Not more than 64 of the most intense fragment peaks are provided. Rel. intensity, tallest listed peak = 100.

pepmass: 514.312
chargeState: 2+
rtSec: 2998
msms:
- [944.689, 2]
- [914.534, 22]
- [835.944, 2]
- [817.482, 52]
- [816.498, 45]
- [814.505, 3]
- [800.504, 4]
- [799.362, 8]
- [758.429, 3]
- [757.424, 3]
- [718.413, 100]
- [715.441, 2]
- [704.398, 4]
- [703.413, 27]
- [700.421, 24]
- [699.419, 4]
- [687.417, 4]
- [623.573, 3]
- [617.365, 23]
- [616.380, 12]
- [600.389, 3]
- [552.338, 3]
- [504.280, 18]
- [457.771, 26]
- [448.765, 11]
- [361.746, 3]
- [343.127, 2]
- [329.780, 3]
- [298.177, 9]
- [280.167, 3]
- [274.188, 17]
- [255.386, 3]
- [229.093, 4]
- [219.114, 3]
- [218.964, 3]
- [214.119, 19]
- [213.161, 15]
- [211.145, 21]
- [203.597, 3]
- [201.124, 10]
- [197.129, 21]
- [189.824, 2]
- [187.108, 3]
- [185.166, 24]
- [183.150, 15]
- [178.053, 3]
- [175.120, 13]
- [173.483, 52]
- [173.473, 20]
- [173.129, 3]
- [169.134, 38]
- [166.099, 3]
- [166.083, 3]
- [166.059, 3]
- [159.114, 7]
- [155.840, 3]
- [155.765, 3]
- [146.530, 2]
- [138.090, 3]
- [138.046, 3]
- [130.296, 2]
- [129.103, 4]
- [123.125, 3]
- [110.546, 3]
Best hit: LPVTLTEVR [99%]
Formula: C46H82N12O14
Calculated mass: 1026.6073 Da
Bond coverage: 7 of 8
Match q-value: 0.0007
Fragment matches:
mz,ion
175.120,y1+
274.188,y2+
504.280,y4+
617.365,y5+
718.413,y6+
817.482,y7+
914.534,y8+
457.771,y8++
211.145,b2+
448.765,y8-H2O++
183.150,a2+
169.134,internal-PV-CO
173.129,internal-VT-CO
197.129,internal-PV
201.124,internal-VT
280.167,internal-PVT-H2O
298.177,internal-PVT

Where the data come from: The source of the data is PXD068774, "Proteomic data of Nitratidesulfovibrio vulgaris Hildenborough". Sample source (organism): Nitratidesulfovibrio vulgaris str. Hildenborough. Conditions of this sample: strain: Hildenborough DSM 644; material: whole cell pellet; treatment: no sulfamethoxazole; dose: 0 µM; medium: hydrogen, acetate, sulfate; time: day 31, late stationary phase; extract: tryptic digest of crude extract. Proteins were subjected to digestion with trypsin. Setup: Orbitrap Fusion, HCD.